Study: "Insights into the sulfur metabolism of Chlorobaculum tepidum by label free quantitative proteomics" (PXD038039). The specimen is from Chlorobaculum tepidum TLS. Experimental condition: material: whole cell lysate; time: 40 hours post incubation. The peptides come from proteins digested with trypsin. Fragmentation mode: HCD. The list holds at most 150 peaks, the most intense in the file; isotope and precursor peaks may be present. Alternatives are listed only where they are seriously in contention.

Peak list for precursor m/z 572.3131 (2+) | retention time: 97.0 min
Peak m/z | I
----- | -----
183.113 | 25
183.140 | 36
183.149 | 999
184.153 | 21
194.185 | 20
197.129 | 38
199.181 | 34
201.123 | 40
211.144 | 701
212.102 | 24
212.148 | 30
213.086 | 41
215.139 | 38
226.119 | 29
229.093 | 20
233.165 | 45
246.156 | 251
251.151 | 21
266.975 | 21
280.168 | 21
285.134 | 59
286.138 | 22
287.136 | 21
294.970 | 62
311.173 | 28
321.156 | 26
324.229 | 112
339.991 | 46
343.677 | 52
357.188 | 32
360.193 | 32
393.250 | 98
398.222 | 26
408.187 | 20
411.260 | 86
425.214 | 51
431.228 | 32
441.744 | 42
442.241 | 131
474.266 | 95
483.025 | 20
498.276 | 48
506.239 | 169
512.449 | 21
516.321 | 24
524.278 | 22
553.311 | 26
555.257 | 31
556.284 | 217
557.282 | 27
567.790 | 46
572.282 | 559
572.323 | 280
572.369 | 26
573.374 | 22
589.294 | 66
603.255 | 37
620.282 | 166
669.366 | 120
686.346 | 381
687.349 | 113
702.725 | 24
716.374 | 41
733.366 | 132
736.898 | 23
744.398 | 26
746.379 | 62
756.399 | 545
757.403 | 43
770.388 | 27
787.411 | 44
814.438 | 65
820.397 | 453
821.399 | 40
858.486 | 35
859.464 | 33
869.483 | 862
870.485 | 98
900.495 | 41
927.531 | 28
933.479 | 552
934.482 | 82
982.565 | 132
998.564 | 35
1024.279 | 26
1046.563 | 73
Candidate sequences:
  PIISINPSM[+15.9949]R	0.98
Mods: oxidation on M9; Elemental formula: C49H86N14O15S; Monoisotopic mass: 1142.6118 Da; Explained intensity: 64%; Bonds covered: 6 of 9; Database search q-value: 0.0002; From protein: CBS domain protein (CT2044, Q8KAV7); Organism: Chlorobaculum tepidum; Order not fixed by the main ion series: P7-R10
Matched peaks:
* 183.113 = int IS-18
* 183.149 = a2
* 184.153 = a2 M+1
* 201.123 = int IS
* 211.144 = b2
* 212.102 = int NP
* 212.148 = b2 M+1
* 324.229 = b3
* 393.250 = b4-18
* 411.260 = b4
* 442.241 = y4-64
* 506.239 = y4
* 556.284 = y5-64
* 557.282 = y5-64 M+1
* 603.255 = y5-17
* 620.282 = y5
* 669.366 = y6-64
* 733.366 = y6
* 756.399 = y7-64
* 757.403 = y7-64 M+1
* 820.397 = y7
* 821.399 = y7 M+1
* 869.483 = y8-64
* 870.485 = y8-64 M+1
* 933.479 = y8
* 934.482 = y8 M+1
* 982.565 = y9-64
* 1046.563 = y9